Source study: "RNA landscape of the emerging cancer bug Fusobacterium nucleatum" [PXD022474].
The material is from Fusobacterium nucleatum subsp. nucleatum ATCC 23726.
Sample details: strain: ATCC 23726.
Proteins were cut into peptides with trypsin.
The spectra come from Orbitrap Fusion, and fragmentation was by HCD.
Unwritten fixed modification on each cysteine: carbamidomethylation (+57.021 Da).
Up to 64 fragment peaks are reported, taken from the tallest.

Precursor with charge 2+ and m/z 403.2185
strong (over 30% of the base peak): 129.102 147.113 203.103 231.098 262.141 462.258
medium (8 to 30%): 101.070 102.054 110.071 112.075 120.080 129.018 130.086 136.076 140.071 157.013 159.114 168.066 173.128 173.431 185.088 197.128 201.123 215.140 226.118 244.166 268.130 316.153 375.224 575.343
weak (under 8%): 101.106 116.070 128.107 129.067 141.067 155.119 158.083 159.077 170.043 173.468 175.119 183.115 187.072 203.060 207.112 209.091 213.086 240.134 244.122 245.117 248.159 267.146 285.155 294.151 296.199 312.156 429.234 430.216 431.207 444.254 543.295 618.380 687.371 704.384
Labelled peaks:
- y1, 147.11
- y2, 262.14
- y3, 375.22
- y4, 462.26
- y5, 575.34
- y6, 704.38
- b2, 231.10
- b4, 431.21
- y1-H2O, 129.10
- y1-NH3, 130.09
- y2-NH3, 245.12
- b2-H2O, 213.09
- a2, 203.10
- int. IS-CO, 173.13
- int. IS-H2O, 183.12
- int. IS, 201.12
- int. SID, 316.15
- int. ISID, 429.23
- K immonium, 101.11
- E immonium, 102.05
Peptide candidates: {"TEISIDK": "99%"}
Elemental formula: C34H60N8O14; Calculated monoisotopic mass: 804.4229 Da; Mass error: -0.6 ppm; Intensity explained: 60%; Bonds covered: 6 of 6; Source protein: MORN repeat protein (HMPREF0397_0213, D5RAH8); Protein's organism: Fusobacterium nucleatum; Order not shown by the fragments: none